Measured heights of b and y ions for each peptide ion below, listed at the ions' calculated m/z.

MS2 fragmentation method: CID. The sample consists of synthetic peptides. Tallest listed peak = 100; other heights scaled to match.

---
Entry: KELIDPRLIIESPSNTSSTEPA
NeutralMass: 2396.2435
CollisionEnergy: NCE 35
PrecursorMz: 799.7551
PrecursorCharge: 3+
mz: [242.660,300.174,316.150,371.229,417.198,426.751,483.293,484.313,504.230,539.835,591.262,596.377,599.340,660.898,692.310,704.414,851.436,852.494,853.478,893.385,904.002,947.518,957.476,990.437,991.034,1041.557,1077.469,1078.662,1106.079,1135.082,1154.605,1206.512,1319.596,1320.789,1407.821]
intensity: [1,1,1,1,1,1,1,1,1,2,1,4,5,8,1,6,1,1,2,1,3,3,1,3,3,5,2,1,100,1,1,1,1,1,1]
label: ["b4^2","b5^2","y3","b3","y4","b7^2","b8^2","b4","y5","b9^2","y6","b10^2","b5","b11^2","y7","b12^2","y16^2","b7","b15^2","y9","b16^2","b17^2","y18^2","y10","b18^2","b19^2","y11","b9","b20^2","y21^2","b21^2","y12","y13","b11","b12"]

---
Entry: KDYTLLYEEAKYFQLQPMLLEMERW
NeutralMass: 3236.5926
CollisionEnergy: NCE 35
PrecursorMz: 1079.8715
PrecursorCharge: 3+
mz: [311.144,311.166,361.198,367.708,375.666,407.193,432.208,449.239,490.241,508.240,513.761,554.270,578.282,602.796,613.801,621.281,621.324,666.826,677.848,723.368,734.408,750.324,759.380,832.914,863.408,897.472,953.485,976.492,1017.515,1026.514,1066.041,1107.533,1155.557,1204.585,1226.594,1244.645,1332.644,1354.689,1416.211,1445.728,1517.259,1517.752,1573.786,1664.821,1720.855,1792.879,1883.918,1905.963]
intensity: [1,1,2,1,1,1,1,1,2,1,1,1,1,2,1,12,12,1,1,1,13,10,1,2,13,23,7,7,19,7,1,7,7,100,8,10,18,4,2,10,1,3,4,2,2,1,2,2]
label: ["y4^2","b5^2","y2","b6^2","y5^2","b3","y6^2","b7^2","y3","b4","b8^2","y8^2","b9^2","y9^2","b10^2","y4","b5","y10^2","b11^2","y11^2","b6","y5","b12^2","b13^2","y6","b7","b15^2","y7","b16^2","b8","b17^2","y8","b9","y9","b10","b20^2","y10","b11","y22^2","y11","b24^2","b12","y12","b13","y13","b14","y14","b15"]

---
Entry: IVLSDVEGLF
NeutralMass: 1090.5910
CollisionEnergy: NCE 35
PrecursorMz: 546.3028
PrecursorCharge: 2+
mz: [166.086,213.160,279.170,326.244,336.192,413.276,465.234,528.303,564.303,627.371,679.330,756.414,766.362,813.435,879.446,926.519,978.514]
intensity: [28,3,3,5,11,5,25,29,6,24,6,14,6,15,4,100,1]
label: ["y1","b2","y2","b3","y3","b4","y4","b5","y5","b6","y6","b7","y7","b8","y8","b9","y9"]

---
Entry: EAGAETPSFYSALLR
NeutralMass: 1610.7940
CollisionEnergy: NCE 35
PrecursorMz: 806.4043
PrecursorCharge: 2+
mz: [258.108,288.203,329.146,401.287,435.248,458.188,472.324,527.290,559.236,559.356,577.814,642.335,656.289,706.364,722.420,741.883,743.321,869.488,890.389,956.520,1053.452,1053.573,1140.484,1154.620,1211.521,1283.663,1324.606,1354.700,1411.722,1437.690,1482.759]
intensity: [6,10,3,18,2,3,1,3,64,64,45,5,16,7,41,10,5,2,11,19,38,38,2,100,9,2,7,3,1,18,1]
label: ["b3","y2","b4","y3","y7^2","b5","y4","y9^2","b6","y5","y10^2","y11^2","b7","y13^2","y6","y14^2","b8","y7","b9","y8","b10","y9","b11","y10","b12","y11","b13","y12","y13","b14","y14"]

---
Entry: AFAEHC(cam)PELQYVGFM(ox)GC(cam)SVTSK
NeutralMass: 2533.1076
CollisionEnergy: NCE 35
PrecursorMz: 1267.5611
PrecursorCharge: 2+
mz: [419.193,434.261,521.293,556.251,676.305,681.324,716.282,723.330,738.345,740.334,751.840,796.876,813.335,825.375,861.397,885.380,898.892,927.403,942.377,989.939,1007.418,1032.449,1055.462,1089.470,1100.469,1150.992,1183.520,1188.539,1194.508,1232.042,1346.583,1351.602,1445.652,1479.661,1502.673,1592.745,1649.742,1721.787,1796.777,1818.840,1853.799,1978.871]
intensity: [2,3,9,26,1,8,80,1,28,3,2,2,4,1,1,17,3,1,25,9,3,12,43,100,4,7,57,34,8,3,43,34,92,11,11,12,17,1,7,46,1,11]
label: ["b4","y4","y5","b5","y12^2","y6","b6","b12^2","y7","y13^2","b13^2","y14^2","b7","b14^2","y15^2","y8","b15^2","b16^2","b8","y17^2","b17^2","y9","b9","y10","b19^2","b20^2","b10","y11","b21^2","y21^2","b11","y12","b12","y13","b13","y14","b14","y15","b15","y16","b16","y17"]

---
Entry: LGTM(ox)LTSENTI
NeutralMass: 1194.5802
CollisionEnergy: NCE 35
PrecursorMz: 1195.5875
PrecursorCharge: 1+
mz: [347.193,419.196,476.235,532.280,563.267,633.328,664.315,720.360,777.399,849.402,924.434,963.445,1025.482,1064.493,1082.503]
intensity: [1,7,2,13,3,25,14,13,23,49,8,67,8,100,5]
label: ["y3","b4","y4","b5","y5","b6","y6","b7","y7","b8","y8","b9","y9","b10","y10"]

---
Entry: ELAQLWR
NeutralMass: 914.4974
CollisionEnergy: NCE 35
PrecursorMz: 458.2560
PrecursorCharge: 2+
mz: [175.119,243.134,301.674,314.171,337.193,361.198,442.230,474.282,555.314,602.341,673.378,741.393,786.462]
intensity: [46,49,12,12,23,89,17,100,7,16,35,12,6]
label: ["y1","b2","y4^2","b3","y5^2","y2","b4","y3","b5","y4","y5","b6","y6"]

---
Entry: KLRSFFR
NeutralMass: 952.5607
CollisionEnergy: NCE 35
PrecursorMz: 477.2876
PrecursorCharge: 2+
mz: [175.119,242.186,243.163,316.698,322.187,356.698,390.232,398.287,413.240,469.256,485.319,556.288,632.388,712.389,779.456,825.473]
intensity: [55,7,13,2,11,26,14,23,47,100,6,62,10,12,67,17]
label: ["y1","b2","b4^2","b5^2","y2","y5^2","b6^2","b3","y6^2","y3","b4","y4","b5","y5","b6","y6"]

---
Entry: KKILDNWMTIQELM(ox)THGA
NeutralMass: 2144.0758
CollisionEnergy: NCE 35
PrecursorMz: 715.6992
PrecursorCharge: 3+
mz: [242.186,257.197,284.135,323.155,370.281,385.183,449.761,451.705,483.365,508.247,515.281,532.218,558.771,565.805,598.392,622.347,624.292,645.302,686.376,712.435,750.898,774.345,774.353,807.440,880.957,888.408,898.515,902.404,931.481,944.950,1008.998,1015.488,1028.521,1029.555,1116.535,1130.603,1243.687,1247.576,1371.745,1500.788]
intensity: [5,3,6,2,7,15,5,8,7,11,28,34,13,30,20,100,13,53,56,1,69,50,50,55,10,9,8,63,12,10,6,15,6,16,17,11,8,2,1,1]
label: ["b4^2","b2","y3","y6^2","b3","y4","b7^2","y8^2","b4","y9^2","b8^2","y5","y10^2","b9^2","b5","b10^2","y11^2","y6","b11^2","b6","b12^2","y7","y13^2","b13^2","b14^2","y15^2","b7","y8","b15^2","y16^2","y17^2","y9","b17^2","b8","y10","b9","b10","y11","b11","b12"]

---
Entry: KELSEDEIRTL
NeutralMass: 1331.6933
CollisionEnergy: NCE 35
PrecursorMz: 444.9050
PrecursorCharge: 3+
mz: [132.102,186.118,195.129,233.150,251.671,258.145,294.155,316.192,351.669,371.229,373.706,389.251,416.190,438.227,458.261,472.732,481.743,502.335,538.285,550.783,587.304,601.307,602.806,631.377,702.330,746.404,831.373,875.447,944.457]
intensity: [5,1,2,14,22,2,7,12,20,30,46,100,72,3,24,30,9,98,4,24,36,50,12,22,18,7,23,1,1]
label: ["y1","b3^2","y3^2","y2","y4^2","b2","b5^2","y5^2","b6^2","b3","y6^2","y3","b7^2","y7^2","b4","b8^2","y8^2","y4","y9^2","b9^2","b5","b10^2","y10^2","y5","b6","y6","b7","y7","b8"]

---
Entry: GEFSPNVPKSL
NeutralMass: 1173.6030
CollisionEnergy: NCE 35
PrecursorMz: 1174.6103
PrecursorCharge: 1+
mz: [334.140,347.229,421.172,444.282,518.225,543.350,632.267,657.393,731.336,754.446,828.389,841.478,956.484,988.546,1043.516,1117.589]
intensity: [1,3,2,74,1,14,6,4,100,91,6,33,11,54,48,1]
label: ["b3","y3","b4","y4","b5","y5","b6","y6","b7","y7","b8","y8","b9","y9","b10","y10"]

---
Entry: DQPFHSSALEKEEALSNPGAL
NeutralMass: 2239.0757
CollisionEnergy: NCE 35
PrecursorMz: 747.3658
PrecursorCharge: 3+
mz: [244.093,260.160,313.140,341.146,357.213,400.172,471.256,488.214,492.233,556.754,558.288,564.798,620.801,625.273,629.320,671.372,685.323,685.862,712.305,721.380,742.409,785.363,799.337,808.412,841.905,870.374,871.452,876.942,885.421,942.442,950.476,983.458,999.002,1000.495,1019.479,1054.998,1112.501,1128.589,1240.596,1257.632]
intensity: [3,1,3,3,24,1,13,8,4,15,14,3,4,10,11,17,15,15,13,11,1,17,5,2,81,8,9,14,60,100,6,5,28,6,29,47,6,3,2,1]
label: ["b2","y3","b5^2","b3","y4","b7^2","y5","b4","b9^2","b10^2","y6","y11^2","b11^2","b5","y12^2","y7","b12^2","y13^2","b6","y14^2","y8","b14^2","b7","y16^2","b15^2","b8","y9","y17^2","b16^2","b17^2","y18^2","b9","y19^2","y10","b19^2","b20^2","b10","y11","b11","y12"]

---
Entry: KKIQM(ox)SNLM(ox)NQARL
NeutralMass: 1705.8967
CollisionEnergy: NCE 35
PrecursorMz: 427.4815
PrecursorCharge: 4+
mz: [129.102,132.102,166.785,180.124,244.153,244.807,257.197,282.822,288.203,301.174,320.516,359.240,369.528,374.692,407.542,423.729,431.234,450.229,473.908,480.271,487.299,488.256,498.340,525.941,526.941,531.772,553.788,601.342,605.289,610.810,645.375,669.319,674.839,710.358,732.407,748.377,959.534]
intensity: [1,3,1,1,3,1,1,1,8,13,2,66,100,11,55,1,1,61,6,88,12,5,1,24,6,2,48,45,1,9,1,1,2,1,1,1,1]
label: ["b2^2","y1","b4^3","y3^2","y4^2","b6^3","b2","b7^3","y2","y5^2","b8^3","y3","b9^3","y6^2","b10^3","b7^2","y7^2","b11^3","b12^3","b8^2","y4","y8^2","b4","b13^3","y13^3","y9^2","b9^2","y5","y10^2","b10^2","b5","y11^2","b11^2","b12^2","b6","y6","b8"]

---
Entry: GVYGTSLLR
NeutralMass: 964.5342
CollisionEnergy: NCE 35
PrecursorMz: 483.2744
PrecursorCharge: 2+
mz: [157.097,175.119,288.203,295.187,320.160,323.698,377.182,401.287,405.229,478.230,488.319,565.262,589.367,646.388,678.346,791.430,809.452]
intensity: [8,5,8,1,14,1,15,8,100,1,12,4,17,39,5,17,50]
label: ["b2","y1","y2","y5^2","b3","y6^2","b4","y3","y7^2","b5","y4","b6","y5","y6","b7","b8","y7"]